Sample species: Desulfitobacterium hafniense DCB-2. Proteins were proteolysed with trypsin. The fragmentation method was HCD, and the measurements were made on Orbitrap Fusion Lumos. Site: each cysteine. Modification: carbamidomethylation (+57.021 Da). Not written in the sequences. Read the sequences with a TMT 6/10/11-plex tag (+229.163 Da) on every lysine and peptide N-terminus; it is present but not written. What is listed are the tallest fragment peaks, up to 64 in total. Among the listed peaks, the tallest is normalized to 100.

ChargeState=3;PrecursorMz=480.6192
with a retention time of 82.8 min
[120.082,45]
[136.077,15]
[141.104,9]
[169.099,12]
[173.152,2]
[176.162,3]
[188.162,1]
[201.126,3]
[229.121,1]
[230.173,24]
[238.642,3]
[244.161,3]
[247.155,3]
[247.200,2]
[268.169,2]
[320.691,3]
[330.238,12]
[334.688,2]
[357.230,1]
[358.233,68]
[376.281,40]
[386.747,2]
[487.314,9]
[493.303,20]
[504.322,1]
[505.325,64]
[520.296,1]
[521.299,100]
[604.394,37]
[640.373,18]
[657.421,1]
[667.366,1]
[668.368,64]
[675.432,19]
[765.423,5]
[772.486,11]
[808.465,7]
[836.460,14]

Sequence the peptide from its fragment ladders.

Precursor m/z = 480.6192, charge = 3+, neutral mass = 1438.836 Da.

Take water plus a proton (19.018) as the start and read the y series from the C-terminus:
y1 376.281: +357.263 = K(+229.16)
y2 505.325: +129.044 = E
y3 604.394: +99.069 = V
y4 675.432: +71.038 = A
y5 772.486: +97.054 = P
The last y ion falls 667.36 short of MH+, which corresponds to a stretch of undetermined residues

Start at 1.007 (a proton) and follow the b series from the N-terminus:
b1 358.233: +357.226 = Q with the terminal +229.16
b2 521.299: +163.066 = Y
b3 668.368: +147.069 = F
b4 765.423: +97.055 = P
b5 836.460: +71.037 = A
Interval from the last b ion to the full peptide (MH+ less H2O): 585.37 = a stretch of undetermined residues

Match = QYFPAVEK, mass (calc.) = 1438.823 Da.

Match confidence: 99%
Identified fragments: {"521.299": "b2", "358.233": "b1", "505.325": "y2", "668.368": "b3", "120.082": "Imm-F", "376.281": "y1", "604.394": "y3", "230.173": "intact tag", "493.303": "a2", "675.432": "y4", "640.373": "a3", "136.077": "Imm-Y", "836.460": "b5", "169.099": "int PA", "330.238": "a1", "772.486": "y5", "141.104": "int PA-28", "487.314": "y2-18", "808.465": "a5", "765.423": "b4", "244.161": "y2-18^2+", "201.126": "int VE-28", "268.169": "int PAV", "386.747": "y5^2+", "229.121": "int VE", "657.421": "y4-18"}